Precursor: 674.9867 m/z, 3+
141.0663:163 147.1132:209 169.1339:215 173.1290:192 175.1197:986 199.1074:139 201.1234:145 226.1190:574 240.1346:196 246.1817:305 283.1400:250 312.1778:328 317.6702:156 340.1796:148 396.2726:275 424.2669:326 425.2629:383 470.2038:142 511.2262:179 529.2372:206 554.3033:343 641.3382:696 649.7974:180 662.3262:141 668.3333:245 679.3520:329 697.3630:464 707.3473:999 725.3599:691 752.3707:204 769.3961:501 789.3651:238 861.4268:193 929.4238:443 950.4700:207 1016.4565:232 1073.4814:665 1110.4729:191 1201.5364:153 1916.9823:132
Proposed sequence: [Carbamidomethyl]-EDARPVPQGSC[Carbamidomethyl]QSELHR (confidence 65%); else ED[Carbamidomethyl]ARPVPQGSC[Carbamidomethyl]QSELHR (confidence 5%); else E[Carbamidomethyl]DARPVPQGSC[Carbamidomethyl]QSELHR (confidence 5%)
These differ only in where the modification sits.
Peak assignments (best match): 707.3473 (b6-H2O); 175.1197 (y1); 641.3382 (y5); 725.3599 (b6); 1073.4814 (y9); 226.1190 (internal-PQ); 769.3961 (y6); 697.3630 (a6); 929.4238 (y7); 425.2629 (y3); 554.3033 (y4); 312.1778 (y2); 424.2669 (internal-ARPV); 283.1400 (internal-PQG); 1016.4565 (y8); 950.4700 (b8); 529.2372 (b4); 752.3707 (y6-NH3); 861.4268 (y15++); 649.7974 (y11++); 511.2262 (b4-H2O); 1201.5364 (y10)

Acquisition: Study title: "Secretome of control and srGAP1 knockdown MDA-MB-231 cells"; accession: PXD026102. organism=Homo sapiens. Sample details: strain: MDA-MB-231; material: conditioned medium (secretome); health: breast cancer; time: 48 h conditioning. enzyme=trypsin. The instrument was Q Exactive HF.